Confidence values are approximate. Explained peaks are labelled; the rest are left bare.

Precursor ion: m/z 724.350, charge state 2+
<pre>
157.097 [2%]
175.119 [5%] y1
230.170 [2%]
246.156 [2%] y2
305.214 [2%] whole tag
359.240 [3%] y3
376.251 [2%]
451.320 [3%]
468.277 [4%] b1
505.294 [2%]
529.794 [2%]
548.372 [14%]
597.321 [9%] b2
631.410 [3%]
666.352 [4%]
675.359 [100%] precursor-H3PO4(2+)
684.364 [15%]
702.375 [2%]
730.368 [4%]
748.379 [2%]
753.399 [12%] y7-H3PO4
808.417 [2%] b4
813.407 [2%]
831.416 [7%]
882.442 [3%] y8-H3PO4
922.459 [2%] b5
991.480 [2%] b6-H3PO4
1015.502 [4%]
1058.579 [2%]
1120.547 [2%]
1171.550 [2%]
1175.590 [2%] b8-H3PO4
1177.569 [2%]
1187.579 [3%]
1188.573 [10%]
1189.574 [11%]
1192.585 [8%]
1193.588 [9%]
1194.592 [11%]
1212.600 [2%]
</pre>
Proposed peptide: (+304.21)-YEPNNS(+79.97)LAR (99%)
Mods: a TMTpro tag on the N-terminus and phosphorylation on S6; Chemical formula: C53[13C]7H96N15[15N]2O22P; Calculated monoisotopic mass: 1446.6829 Da; Share of listed intensity explained: 53%; Protein: 1-phosphatidylinositol 4,5-bisphosphate phosphodiesterase beta-1 (PLCB1, Q9NQ66); Position in protein: 278-286; Taxon: Homo sapiens; Neutral mass: 1446.685 Da; Residues the ladder does not order: P3-N4

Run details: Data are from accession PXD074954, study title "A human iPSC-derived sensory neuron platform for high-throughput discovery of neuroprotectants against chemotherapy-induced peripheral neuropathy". The sample was sourced from Homo sapiens. Conditions of this sample: run type: fraction series; extract: Fe-NTA phosphopeptide enrichment; fraction: 21. Digestion protease: trypsin. The spectra come from Orbitrap Ascend, and fragmentation was by HCD.